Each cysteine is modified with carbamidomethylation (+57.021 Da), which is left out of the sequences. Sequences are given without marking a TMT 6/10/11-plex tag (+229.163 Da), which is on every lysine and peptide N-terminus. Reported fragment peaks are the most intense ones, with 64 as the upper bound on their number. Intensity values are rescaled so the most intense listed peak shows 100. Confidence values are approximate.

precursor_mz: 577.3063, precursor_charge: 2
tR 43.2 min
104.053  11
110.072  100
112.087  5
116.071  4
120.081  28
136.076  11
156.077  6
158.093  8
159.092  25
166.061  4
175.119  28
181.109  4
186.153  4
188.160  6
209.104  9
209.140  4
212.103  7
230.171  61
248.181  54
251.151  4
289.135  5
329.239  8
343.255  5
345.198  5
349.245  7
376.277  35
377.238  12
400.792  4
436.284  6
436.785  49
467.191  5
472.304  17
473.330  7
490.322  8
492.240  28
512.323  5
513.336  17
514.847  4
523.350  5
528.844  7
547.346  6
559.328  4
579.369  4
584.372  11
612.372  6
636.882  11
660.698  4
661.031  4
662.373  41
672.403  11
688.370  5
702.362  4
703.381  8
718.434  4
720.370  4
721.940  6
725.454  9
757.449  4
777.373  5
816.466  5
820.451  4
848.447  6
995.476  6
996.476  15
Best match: FIGDWMR (confident)
Modifications: only the fixed ones
Formula: C51[13C]4H81N12[15N]O12S
Monoisotopic mass: 1152.5953 Da
Matched intensity: 36%
Bonds covered: 6 of 6
Protein: Wolframin (WFS1, O76024)
Stretches of unproven order: none
Ion assignments:
ion	m/z
y1	175.119
y3	492.240
y6	777.373
b1	377.238
b2	490.322
b3	547.346
b4	662.373
b5	848.447
y1-NH3	158.093
y2-NH3	289.135
a1	349.245
a5	820.451
immonium M	104.053
immonium R-NH3	112.087
immonium F	120.081
immonium W	159.092
intact tag	230.171

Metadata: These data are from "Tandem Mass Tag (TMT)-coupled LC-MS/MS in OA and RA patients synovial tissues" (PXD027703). The sample comes from Homo sapiens. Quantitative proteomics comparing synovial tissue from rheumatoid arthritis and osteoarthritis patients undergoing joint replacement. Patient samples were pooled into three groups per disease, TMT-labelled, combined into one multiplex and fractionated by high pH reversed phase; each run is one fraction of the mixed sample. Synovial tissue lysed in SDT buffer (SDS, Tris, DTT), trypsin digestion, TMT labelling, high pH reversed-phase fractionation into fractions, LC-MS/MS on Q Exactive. Sample conditions: run type: fraction series; material: synovial tissue; mixed groups: rheumatoid arthritis pools and osteoarthritis pools; extract: high pH reversed-phase peptide fraction. Digest: trypsin. Fragmentation by HCD; spectra measured on Q Exactive.